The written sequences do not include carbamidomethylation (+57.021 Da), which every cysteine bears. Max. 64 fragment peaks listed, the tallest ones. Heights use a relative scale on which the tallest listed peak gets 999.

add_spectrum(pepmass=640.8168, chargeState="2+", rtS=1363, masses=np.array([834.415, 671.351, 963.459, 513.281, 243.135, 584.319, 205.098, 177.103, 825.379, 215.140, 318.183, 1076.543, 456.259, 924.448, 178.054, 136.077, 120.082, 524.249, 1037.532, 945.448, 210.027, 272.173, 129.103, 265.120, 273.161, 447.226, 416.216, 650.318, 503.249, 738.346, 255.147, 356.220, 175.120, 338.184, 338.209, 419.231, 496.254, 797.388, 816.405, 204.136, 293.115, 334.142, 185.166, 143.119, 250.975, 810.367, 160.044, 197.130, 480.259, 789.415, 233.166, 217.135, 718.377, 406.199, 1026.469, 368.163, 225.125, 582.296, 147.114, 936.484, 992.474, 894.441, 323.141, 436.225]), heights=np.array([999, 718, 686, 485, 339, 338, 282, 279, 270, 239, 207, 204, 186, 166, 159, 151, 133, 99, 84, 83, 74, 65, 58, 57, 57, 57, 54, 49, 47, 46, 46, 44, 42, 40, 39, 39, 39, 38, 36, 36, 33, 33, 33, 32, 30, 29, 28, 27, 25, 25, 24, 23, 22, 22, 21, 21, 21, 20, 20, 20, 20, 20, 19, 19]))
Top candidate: GFLEYSAGPSPR (high, 99%)
Elemental formula: C58H85N15O18
Calculated mass: 1279.6197 Da
Backbone bonds with an ion: 9 of 11
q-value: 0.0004
Organism: Kuenenia stuttgartiensis
Measured neutral mass: 1279.619 Da
Order not shown by the fragments: G1-F2, P9-S10
Matched peaks: 175.120 is y1+, 272.173 is y2+, 456.259 is y4+, 513.281 is y5+, 584.319 is y6+, 671.351 is y7+, 834.415 is y8+, 963.459 is y9+, 1076.543 is y10+, 205.098 is b2+, 318.183 is b3+, 447.226 is b4+, 825.379 is b8+, 255.147 is y2-NH3+, 496.254 is y5-NH3+, 816.405 is y8-H2O+, 945.448 is y9-H2O+, 177.103 is a2+, 419.231 is a4+, 797.388 is a8+, 265.120 is int(EY-CO), 293.115 is int(EY), 406.199 is int(LEY), 120.082 is Imm-F, 136.077 is Imm-Y
Probable second peptide in the scan: EIIVSVDGEYR (2+, m/z 640.33): 243.135 is b2+, 338.184 is y2+, 356.220 is b3+, 524.249 is y4+, 738.346 is y6+, 924.448 is y8+, 1037.532 is y9+

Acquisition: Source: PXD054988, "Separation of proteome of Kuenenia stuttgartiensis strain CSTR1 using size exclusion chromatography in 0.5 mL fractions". Material from Candidatus Kuenenia stuttgartensis was analysed. Sample details: run type: fraction series; strain: CSTR1; material: cell extract; extract: size exclusion fraction F18 (0.5 mL); fraction: F18. The protein sample was treated with trypsin for digestion. Instrument: Orbitrap Fusion; fragmentation: HCD.